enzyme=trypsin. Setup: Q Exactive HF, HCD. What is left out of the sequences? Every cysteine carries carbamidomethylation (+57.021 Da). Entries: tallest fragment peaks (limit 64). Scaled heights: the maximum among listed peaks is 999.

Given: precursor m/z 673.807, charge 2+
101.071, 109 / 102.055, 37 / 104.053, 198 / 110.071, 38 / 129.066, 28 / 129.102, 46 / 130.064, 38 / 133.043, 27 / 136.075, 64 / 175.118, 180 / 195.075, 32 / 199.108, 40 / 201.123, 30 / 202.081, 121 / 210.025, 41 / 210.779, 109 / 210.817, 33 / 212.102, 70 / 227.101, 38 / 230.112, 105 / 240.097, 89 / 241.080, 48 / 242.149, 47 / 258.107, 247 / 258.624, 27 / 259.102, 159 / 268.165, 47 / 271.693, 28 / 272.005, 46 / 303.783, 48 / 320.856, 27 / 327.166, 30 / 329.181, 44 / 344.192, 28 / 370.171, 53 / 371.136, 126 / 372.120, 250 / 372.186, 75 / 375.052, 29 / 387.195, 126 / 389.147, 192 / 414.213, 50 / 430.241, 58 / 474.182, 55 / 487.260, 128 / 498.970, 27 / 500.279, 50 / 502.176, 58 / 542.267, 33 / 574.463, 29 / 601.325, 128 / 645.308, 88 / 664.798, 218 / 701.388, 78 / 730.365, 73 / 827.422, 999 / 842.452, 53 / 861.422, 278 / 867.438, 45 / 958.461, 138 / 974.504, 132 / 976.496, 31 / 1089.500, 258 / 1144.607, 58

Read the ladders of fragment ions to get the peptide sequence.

Precursor m/z 673.807, charge 2+, neutral mass 1345.599 Da.

y ladder as read from the C-terminus, with water plus a proton (19.018) as the base:
y1 175.118: +156.100 = R
y3 387.195: +212.077 = a gap that could be D + P
y4 500.279: +113.084 = L/I
y5 601.325: +101.046 = T
y6 730.365: +129.040 = E
y7 827.422: +97.057 = P
y8 958.461: +131.039 = M
y9 1089.500: +131.039 = M
Mass difference, last y ion to MH+: 257.11 = a gap that could be A + W, or E + Q

b ions in order from the N-terminus, measured from a proton (1.007):
b2 258.107: +257.100 = a gap that could be A + W, or C(+57.02) + P, or E + Q
b3 389.147: +131.040 = M

Putting the steps together: <257.100>MMPETL<212.077>R. This is not a full sequence. Mass does not tell L from I, so L stands for either.

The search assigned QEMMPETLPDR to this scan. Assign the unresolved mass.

Gap 257.100 -> QE (257.101)
Gap 212.077 -> PD (212.080)
Peptide mass: 1345.601 Da (calculated).

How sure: near certain, 99%
Ions assigned: 101.071 is a1, 102.055 is Imm-E, 104.053 is Imm-M, 175.118 is y1, 199.108 is int. PE-CO, 227.101 is int. PE, 230.112 is a2, 240.097 is b2-H2O, 241.080 is b2-NH3, 258.107 is b2, 370.171 is y3-NH3, 371.136 is b3-H2O, 372.120 is b3-NH3, 387.195 is y3, 389.147 is b3, 414.213 is y7²⁺, 500.279 is y4, 502.176 is b4-H2O, 601.325 is y5, 664.798 is parent-H2O²⁺, 730.365 is y6, 827.422 is y7, 958.461 is y8, 1089.500 is y9